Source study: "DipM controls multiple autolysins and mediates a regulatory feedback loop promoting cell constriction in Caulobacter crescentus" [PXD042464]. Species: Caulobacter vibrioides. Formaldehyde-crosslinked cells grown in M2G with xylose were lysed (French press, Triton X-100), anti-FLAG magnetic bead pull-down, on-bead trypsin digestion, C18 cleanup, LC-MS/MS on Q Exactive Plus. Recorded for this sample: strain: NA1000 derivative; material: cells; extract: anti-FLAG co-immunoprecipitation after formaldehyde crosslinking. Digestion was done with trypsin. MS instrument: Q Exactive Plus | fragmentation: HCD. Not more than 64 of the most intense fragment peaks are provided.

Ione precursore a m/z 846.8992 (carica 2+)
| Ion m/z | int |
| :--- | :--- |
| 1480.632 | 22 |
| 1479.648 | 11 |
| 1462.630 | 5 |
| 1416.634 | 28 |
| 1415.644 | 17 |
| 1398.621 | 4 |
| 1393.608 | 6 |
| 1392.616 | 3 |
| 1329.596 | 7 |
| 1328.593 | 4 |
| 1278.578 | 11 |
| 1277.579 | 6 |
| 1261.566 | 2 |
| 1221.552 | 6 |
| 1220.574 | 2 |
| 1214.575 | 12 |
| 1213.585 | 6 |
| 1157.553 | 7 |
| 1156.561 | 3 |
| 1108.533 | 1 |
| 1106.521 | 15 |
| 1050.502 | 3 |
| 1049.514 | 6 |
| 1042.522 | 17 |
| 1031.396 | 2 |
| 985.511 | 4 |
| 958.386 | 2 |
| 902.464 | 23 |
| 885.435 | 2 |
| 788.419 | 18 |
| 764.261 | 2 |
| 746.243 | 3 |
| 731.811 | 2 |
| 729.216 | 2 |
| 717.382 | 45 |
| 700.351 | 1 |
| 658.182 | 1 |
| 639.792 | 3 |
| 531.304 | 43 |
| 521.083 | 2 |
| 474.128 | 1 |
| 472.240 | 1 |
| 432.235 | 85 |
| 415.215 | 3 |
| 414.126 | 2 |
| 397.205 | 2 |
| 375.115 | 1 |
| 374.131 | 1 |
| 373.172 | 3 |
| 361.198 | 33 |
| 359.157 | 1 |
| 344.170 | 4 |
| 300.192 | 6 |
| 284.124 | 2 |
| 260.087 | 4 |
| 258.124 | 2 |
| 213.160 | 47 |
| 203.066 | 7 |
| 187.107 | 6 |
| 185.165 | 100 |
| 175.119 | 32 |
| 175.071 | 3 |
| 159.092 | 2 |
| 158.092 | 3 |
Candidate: IVSDGN[Deamidated]GM[Oxidation]NAWVAWR - 85%
Chemical formula: C74H109N21O23S; Mass error: +6.6 ppm; Matched intensity: 85%; Backbone bonds with an ion: 12 of 14; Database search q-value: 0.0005; Protein match: Lysozyme C (LYZ, P00698); Position in protein: 116-130; Organism: Gallus gallus; Observed mass: 1691.784 Da
Explained peaks:
175.119 y1
361.198 y2
432.235 y3
531.304 y4
717.382 y5
788.419 y6
902.464 y7
1106.521 y9
1221.552 y10
1278.578 y11
639.792 y11++
1480.632 y13
213.160 b2
300.192 b3
415.215 b4
472.240 b5
158.092 y1-NH3
344.170 y2-NH3
700.351 y5-NH3
885.435 y7-NH3
1042.522 y9-CH4SO
1157.553 y10-CH4SO
1214.575 y11-CH4SO
1329.596 y12-CH4SO
1416.634 y13-CH4SO
731.811 y13-H2O++
397.205 b4-H2O
958.386 b10-H2O
185.165 a2
175.071 SD-CO internal
187.107 VS internal
203.066 SD internal
258.124 AW internal
260.087 SDG internal
359.157 VSDG internal
375.115 SDGN[Deamidated] internal
159.092 Imm-W